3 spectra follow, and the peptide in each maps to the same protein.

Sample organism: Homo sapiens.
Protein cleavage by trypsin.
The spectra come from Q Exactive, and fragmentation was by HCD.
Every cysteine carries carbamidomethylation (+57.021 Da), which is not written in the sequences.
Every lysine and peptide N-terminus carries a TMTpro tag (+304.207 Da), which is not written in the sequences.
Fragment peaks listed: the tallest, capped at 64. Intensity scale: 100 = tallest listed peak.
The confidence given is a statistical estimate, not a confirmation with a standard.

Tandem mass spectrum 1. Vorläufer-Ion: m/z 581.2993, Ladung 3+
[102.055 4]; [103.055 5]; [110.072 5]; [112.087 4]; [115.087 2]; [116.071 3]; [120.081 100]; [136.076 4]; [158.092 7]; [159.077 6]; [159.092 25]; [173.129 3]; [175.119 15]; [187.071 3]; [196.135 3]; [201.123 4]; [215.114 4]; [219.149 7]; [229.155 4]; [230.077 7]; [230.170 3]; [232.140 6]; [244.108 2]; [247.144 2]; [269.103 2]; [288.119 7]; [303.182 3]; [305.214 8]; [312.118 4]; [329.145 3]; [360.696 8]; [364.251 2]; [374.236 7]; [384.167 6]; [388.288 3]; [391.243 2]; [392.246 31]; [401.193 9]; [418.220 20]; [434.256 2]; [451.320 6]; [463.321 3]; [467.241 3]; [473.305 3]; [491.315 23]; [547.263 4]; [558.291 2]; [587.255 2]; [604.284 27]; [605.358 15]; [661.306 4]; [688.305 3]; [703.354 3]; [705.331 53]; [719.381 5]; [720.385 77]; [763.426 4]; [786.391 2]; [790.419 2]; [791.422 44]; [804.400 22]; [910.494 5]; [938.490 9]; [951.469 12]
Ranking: {"SVNDAFVTGEWGR": "99%"}
Peaks accounted for:
  102.06 imm E
  112.09 imm R-NH3
  120.08 imm F
  158.09 y1-NH3
  159.08 int(TG)
  159.09 imm W
  173.13 int(VT-CO)
  175.12 y1
  187.07 int(DA)
  201.12 int(VT)
  215.11 y2-NH3
  219.15 int(FV-CO)
  230.08 int(ND)
  232.14 y2
  244.11 int(WG)
  247.14 int(FV)
  288.12 int(TGE)
  305.21 whole tag
  329.15 int(VND)
  364.25 a1
  392.25 b1
  401.19 y3-NH3
  418.22 y3
  463.32 a2
  473.31 b2-H2O
  491.32 b2
  547.26 y4
  587.26 y5-NH3
  604.28 y5
  605.36 b3
  688.31 y6-NH3
  703.35 b4-NH3
  705.33 y6
  720.39 b4
  763.43 a5
  786.39 y7-H2O
  791.42 b5
  804.40 y7
  910.49 a6
  938.49 b6
  951.47 y8

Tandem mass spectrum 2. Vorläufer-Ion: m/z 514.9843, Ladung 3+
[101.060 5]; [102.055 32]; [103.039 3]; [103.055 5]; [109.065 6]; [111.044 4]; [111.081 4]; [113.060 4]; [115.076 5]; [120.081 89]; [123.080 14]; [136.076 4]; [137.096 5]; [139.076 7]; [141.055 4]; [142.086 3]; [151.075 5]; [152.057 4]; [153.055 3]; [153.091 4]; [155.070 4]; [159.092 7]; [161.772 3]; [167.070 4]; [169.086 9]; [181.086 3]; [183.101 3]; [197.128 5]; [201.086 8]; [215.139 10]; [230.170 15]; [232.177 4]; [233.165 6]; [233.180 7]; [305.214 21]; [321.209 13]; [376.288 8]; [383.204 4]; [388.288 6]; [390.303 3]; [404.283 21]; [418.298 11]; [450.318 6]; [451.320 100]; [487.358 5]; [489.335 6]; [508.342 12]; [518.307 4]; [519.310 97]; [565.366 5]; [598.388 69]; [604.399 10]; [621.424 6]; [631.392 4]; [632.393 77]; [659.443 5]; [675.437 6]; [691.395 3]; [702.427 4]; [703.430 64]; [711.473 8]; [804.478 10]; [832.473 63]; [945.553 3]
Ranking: {"VN(deam)LAELFK": "99%"}
Peaks accounted for:
  102.06 imm E
  120.08 imm F
  201.09 int(AE)
  305.21 whole tag
  376.29 a1
  404.28 b1
  451.32 y1
  519.31 b2
  598.39 y2
  604.40 a3
  632.39 b3
  675.44 a4
  703.43 b4
  711.47 y3
  804.48 a5
  832.47 b5
  945.55 b6

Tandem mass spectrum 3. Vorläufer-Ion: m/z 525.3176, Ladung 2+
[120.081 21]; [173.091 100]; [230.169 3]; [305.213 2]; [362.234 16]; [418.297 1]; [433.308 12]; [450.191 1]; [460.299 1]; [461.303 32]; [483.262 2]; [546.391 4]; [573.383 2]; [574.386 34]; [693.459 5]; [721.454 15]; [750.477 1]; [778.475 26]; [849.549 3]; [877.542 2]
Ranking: {"GVLFGVPG": "98%"}
Peaks accounted for:
  120.08 imm F
  173.09 y2
  305.21 whole tag
  362.23 b1
  433.31 a2
  461.30 b2
  546.39 a3
  574.39 b3
  693.46 a4
  721.45 b4
  750.48 a5
  778.48 b5
  849.55 a6
  877.54 b6

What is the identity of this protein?
Peroxiredoxin-5, mitochondrial (PRDX5, P30044).

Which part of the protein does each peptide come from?
VNLAELFK (76-83), GVLFGVPG (87-94), SVNDAFVTGEWGR (127-139).

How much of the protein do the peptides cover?
29 of the 214 residues, or 14%.